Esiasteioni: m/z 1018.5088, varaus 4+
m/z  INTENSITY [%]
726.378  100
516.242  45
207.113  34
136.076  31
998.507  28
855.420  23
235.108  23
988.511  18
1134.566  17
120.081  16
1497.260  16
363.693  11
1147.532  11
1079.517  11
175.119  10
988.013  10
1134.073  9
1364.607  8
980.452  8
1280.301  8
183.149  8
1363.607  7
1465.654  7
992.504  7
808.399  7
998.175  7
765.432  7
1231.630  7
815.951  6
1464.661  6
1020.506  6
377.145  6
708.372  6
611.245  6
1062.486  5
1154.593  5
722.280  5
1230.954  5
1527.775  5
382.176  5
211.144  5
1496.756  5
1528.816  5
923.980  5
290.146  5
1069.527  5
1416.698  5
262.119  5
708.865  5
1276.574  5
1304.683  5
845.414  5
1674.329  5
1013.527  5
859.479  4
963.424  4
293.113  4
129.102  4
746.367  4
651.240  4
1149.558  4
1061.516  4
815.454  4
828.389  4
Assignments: {"y1": 175.119, "y2": 290.146, "y4": 516.242, "y6": 726.378, "y6(2+)": 363.693, "y7": 855.420, "y9": 1147.532, "y10": 1276.574, "y11": 1363.607, "y12": 1464.661, "y26(2+)": 1496.756, "y26(3+)": 998.175, "b2": 235.108, "b3": 382.176, "b5": 611.245, "b9": 980.452, "b10": 1079.517, "y6-H2O": 708.372, "b6-NH3": 651.240, "b7-NH3": 722.280, "b9-NH3": 963.424, "b10-H2O": 1061.516, "b10-NH3": 1062.486, "a2": 207.113, "internal PL-CO": 183.149, "internal PL": 211.144, "internal FN": 262.119, "internal EY": 293.113, "internal FND": 377.145, "immonium F": 120.081, "immonium Y": 136.076, "y11 13C": 1364.607, "y12 13C": 1465.654, "y26(2+) 13C": 1497.260}
Interpretation: AYFNDGAQLVPPHDKAVIKEVNSLTSEEYEPLPEDR
Confidence: high, 90%
Formula: C181H276N46O61 | Theoretical neutral mass: 4069.9909 Da | Mass error: +3.7 ppm | Explained intensity: 68% | Cleavages seen: 14 of 35 | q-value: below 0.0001 | Source protein: Phosphoglucomutase/phosphomannomutase alpha/beta/alpha domain I (Amuc_0155, B2ULV5) | Protein positions: 208-243 | Residues whose order the peaks leave open: A1-Y2, N4-D5, G6-L9, P11-L24, E28-Y29, P31-L32, P33-E34

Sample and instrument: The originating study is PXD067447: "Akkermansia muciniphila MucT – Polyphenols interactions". Origin (species): Akkermansia muciniphila ATCC BAA-835. Peptides were generated by digestion with trypsin. Fragmentation: HCD; instrument: Orbitrap Exploris 480.